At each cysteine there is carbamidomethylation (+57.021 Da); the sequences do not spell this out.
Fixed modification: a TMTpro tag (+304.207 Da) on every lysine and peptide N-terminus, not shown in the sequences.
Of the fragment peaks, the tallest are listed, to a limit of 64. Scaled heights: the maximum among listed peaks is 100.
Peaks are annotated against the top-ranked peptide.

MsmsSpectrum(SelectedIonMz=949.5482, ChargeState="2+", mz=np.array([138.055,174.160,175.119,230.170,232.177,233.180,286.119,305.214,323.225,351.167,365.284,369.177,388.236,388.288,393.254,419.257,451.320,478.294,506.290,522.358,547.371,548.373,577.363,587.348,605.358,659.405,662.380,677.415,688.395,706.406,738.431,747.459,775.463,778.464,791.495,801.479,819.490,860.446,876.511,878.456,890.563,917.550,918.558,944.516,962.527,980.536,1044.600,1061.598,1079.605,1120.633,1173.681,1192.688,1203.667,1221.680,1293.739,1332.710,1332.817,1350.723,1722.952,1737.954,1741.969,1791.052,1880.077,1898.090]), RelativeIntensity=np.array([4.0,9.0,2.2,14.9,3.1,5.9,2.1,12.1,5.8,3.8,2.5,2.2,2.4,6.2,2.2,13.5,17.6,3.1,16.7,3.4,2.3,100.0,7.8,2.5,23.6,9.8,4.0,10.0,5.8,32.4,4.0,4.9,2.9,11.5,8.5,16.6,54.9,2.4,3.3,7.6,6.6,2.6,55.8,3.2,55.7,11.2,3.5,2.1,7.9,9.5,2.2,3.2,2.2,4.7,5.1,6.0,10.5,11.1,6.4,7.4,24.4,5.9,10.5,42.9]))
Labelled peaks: 305.214 -> intact tag, 419.257 -> b1+, 451.320 -> y1+, 478.294 -> a2+, 506.290 -> b2+, 548.373 -> y2+, 577.363 -> a3+, 587.348 -> b3-H2O+, 605.358 -> b3+, 659.405 -> y3-H2O+, 677.415 -> y3+, 688.395 -> b4-H2O+, 706.406 -> b4+, 778.464 -> y4+, 791.495 -> a5+, 801.479 -> b5-H2O+, 819.490 -> b5+, 890.563 -> a6+, 918.558 -> b6+, 962.527 -> y5-H2O+, 980.536 -> y5+, 1061.598 -> y6-H2O+, 1079.605 -> y6+, 1120.633 -> b7+, 1192.688 -> y7+, 1203.667 -> b8-H2O+, 1221.680 -> b8+, 1293.739 -> y8+, 1332.710 -> b9-H2O+, 1350.723 -> b9+, 1898.090 -> precursor+
Call: NSVTLVW[Oxidation]TEPK
Estimated confidence: 90%
Modified residues: oxidation on W7; Elemental formula: C74[13C]14H142N16[15N]4O25; Monoisotopic mass: 1897.0806 Da; Precursor mass error: +0.7 ppm; Explained intensity: 76%; Cleavages seen: 10 of 10; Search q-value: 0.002; From protein: Titin (TTN, A0A9F5I8Y1); Location: 19582-19592; Taxon: Python bivittatus; Precursor neutral mass: 1897.082 Da; Residues the ladder does not order: none

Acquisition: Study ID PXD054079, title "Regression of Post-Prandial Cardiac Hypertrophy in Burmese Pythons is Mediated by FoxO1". Sample species: Python bivittatus. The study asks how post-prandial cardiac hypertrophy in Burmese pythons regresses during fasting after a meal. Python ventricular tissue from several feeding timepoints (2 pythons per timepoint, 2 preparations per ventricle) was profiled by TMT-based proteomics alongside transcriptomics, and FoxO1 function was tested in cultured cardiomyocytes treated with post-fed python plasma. Experimental condition: material: heart ventricle tissue; mixed: pooled feeding timepoints (TMT multiplex). The protease used was trypsin. MS instrument: Q Exactive HF-X. The software merged each recognised isotope cluster into one peak at charge 1.